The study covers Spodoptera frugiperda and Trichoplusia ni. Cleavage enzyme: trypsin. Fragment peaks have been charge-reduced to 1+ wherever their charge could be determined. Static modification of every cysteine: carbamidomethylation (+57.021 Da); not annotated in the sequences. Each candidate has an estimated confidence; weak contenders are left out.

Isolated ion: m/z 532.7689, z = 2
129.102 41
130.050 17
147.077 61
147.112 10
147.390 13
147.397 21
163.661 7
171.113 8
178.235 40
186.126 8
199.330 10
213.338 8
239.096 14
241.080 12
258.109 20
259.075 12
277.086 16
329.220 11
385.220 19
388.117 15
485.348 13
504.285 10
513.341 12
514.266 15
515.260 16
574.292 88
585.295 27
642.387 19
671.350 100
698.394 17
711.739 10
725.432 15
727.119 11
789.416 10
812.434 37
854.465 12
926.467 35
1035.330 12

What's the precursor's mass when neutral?
Using (m/z − 1.00728) × 2, the mass is 1063.523 Da.

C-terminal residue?
Glutamine [Q].

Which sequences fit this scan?
KLSALEM[Oxidation]EQ
Assignment confidence: 99%

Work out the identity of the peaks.
y1 147.08, b3 329.22, b5 513.34, b6 642.39, b7 789.42, y1-NH3 130.05, y2-H2O 258.11, b8-CH4SO 854.47, a5 485.35

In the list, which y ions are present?
y1.

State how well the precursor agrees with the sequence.
The calculated m/z comes out at 532.7683, for an error of +1.2 ppm.